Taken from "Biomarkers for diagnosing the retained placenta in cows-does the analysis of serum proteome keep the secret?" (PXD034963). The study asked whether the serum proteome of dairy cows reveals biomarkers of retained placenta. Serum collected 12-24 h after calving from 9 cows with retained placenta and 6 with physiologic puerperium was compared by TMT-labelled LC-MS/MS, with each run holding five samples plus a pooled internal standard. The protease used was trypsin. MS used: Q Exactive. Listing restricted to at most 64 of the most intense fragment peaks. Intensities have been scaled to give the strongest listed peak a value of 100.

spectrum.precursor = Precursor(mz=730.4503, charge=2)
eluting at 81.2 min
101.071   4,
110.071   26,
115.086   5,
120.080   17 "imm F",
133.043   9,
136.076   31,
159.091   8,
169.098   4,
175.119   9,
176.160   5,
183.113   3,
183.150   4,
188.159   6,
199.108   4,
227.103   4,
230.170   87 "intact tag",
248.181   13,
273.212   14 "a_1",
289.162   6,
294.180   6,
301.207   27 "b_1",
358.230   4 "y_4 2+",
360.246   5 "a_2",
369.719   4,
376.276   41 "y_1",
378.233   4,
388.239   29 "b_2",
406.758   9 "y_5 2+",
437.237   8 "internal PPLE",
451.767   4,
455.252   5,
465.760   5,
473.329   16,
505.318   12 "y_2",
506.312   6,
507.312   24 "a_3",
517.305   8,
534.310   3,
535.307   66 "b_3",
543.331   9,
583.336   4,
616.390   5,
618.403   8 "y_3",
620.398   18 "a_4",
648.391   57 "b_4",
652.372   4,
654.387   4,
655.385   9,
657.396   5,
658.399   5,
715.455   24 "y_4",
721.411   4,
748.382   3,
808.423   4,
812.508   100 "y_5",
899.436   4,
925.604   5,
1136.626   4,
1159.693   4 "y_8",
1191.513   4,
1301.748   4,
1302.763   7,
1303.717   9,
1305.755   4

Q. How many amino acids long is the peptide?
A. 9 residues.

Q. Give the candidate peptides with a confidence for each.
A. [+229.1629]-ASFIPPLEK[+229.1629]
Probability: 99%

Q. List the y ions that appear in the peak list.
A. y1, y2, y3, y4, y5 and y8.